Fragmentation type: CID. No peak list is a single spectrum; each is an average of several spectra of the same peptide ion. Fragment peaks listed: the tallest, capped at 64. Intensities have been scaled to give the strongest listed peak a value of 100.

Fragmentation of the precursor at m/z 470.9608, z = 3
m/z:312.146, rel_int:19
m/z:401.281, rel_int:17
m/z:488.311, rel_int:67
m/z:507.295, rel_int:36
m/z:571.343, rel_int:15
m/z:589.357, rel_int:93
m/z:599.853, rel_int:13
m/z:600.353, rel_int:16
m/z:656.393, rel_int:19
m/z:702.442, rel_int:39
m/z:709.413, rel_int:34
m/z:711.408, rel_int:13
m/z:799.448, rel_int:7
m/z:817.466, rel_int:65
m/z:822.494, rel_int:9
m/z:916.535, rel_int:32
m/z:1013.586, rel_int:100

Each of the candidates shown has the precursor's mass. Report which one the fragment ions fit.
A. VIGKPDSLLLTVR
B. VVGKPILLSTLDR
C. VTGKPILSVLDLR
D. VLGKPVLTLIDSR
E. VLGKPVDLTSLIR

E - VLGKPVDLTSLIR. Matched ions (b and y): 7 for A, 2 for B, 2 for C, 7 for D and 13 for E.

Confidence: 0.99
Peak identities: 401.281 y_3; 488.311 y_4; 589.357 y_5; 702.442 y_6; 817.466 y_7; 916.535 y_8; 1013.586 y_9; 507.295 y_9 2+; 571.343 y_10 2+; 599.853 y_11 2+; 656.393 y_12 2+; 709.413 b_7; 822.494 b_8; 799.448 y_7-H2O; 312.146 PVD internal; 600.353 y_11 2+ isotope